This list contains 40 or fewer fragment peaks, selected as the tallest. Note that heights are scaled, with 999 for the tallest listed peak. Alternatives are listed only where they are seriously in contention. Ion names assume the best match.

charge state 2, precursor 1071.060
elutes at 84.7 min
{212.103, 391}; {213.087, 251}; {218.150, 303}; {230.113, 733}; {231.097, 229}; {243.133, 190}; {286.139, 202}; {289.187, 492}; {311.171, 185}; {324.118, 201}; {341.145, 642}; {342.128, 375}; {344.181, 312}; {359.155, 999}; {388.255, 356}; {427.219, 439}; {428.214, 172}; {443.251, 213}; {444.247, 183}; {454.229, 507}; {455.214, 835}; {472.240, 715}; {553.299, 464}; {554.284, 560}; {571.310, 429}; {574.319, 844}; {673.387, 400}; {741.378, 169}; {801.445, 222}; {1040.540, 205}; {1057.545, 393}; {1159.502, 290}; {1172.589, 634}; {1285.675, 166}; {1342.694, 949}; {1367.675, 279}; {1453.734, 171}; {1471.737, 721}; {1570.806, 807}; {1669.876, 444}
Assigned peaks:
m/z 218.150: y2 +AK
m/z 289.187: y3 +A
m/z 388.255: y4 +V
m/z 574.319: y6 +GE
m/z 673.387: y7 +V
m/z 801.445: y8 +Q
m/z 1172.589: y11 +DQQ
m/z 1285.675: y12 +I
m/z 1342.694: y13 +G
m/z 1471.737: y14 +E
m/z 1570.806: y15 +V
m/z 1669.876: y16 +V
m/z 230.113: b2 +QT
m/z 359.155: b3 +E
m/z 472.240: b4 +I
m/z 571.310: b5 +V
m/z 1040.540: y10-NH3
m/z 1453.734: y14-H2O
m/z 212.103: b2-H2O
m/z 213.087: b2-NH3
m/z 341.145: b3-H2O
m/z 342.128: b3-NH3
m/z 454.229: b4-H2O
m/z 455.214: b4-NH3
m/z 553.299: b5-H2O
m/z 554.284: b5-NH3
m/z 444.247: a4
m/z 231.097: internal TE
m/z 243.133: internal EI
m/z 286.139: internal VEG
m/z 344.181: internal TEI
m/z 443.251: internal TEIV
ID: QTEIVVEGIDQQQVGEVAAK
Assignment confidence: secure, 99%
Formula: C91H153N25O34
Share of listed intensity explained: 88%
Backbone bonds with an ion: 14 of 19
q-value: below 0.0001
Source protein: Large ribosomal subunit protein uL6 (rplF, Q5LW43)
Residues the ladder does not order: Q1-T2, D10-Q12, G15-E16, A19-K20

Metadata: The study covers Alteromonas macleodii and Ruegeria pomeroyi DSS-3. Sample details: strain: DSS-3; material: cells; medium: glucose + acetate. Digestion protease: trypsin. Spectrometer: Orbitrap Fusion.